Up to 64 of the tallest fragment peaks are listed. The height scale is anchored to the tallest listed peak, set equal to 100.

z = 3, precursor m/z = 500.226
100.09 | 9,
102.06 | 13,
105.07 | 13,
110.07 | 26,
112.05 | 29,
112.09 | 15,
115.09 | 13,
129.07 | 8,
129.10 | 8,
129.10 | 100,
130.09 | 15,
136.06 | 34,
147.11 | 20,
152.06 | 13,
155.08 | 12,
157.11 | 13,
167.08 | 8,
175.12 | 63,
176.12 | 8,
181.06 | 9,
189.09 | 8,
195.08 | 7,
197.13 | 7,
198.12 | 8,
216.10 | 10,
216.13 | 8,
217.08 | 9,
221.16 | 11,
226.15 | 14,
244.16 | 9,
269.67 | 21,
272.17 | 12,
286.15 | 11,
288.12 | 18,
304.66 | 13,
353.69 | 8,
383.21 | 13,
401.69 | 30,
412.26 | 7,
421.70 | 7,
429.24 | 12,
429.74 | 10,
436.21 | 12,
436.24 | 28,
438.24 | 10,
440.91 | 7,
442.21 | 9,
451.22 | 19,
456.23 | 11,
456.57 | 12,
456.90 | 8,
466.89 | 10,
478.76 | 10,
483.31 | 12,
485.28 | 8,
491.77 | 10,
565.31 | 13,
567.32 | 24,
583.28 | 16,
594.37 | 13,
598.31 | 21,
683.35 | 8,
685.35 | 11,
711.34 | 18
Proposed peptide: QRLMY[+79.9663]EKS[+79.9663]KR - low
Observed mass: 1497.656 Da
Matched peaks:
y1-18	157.11
y1	175.12
b6^2+	451.22
y4	598.31

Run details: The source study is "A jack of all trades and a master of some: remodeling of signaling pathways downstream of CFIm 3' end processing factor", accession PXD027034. The sample originates from Homo sapiens. Sample conditions: material: cultured cells (cell line). Data were collected on Q Exactive HF. Fragment m/z values are accurate only to about 0.5.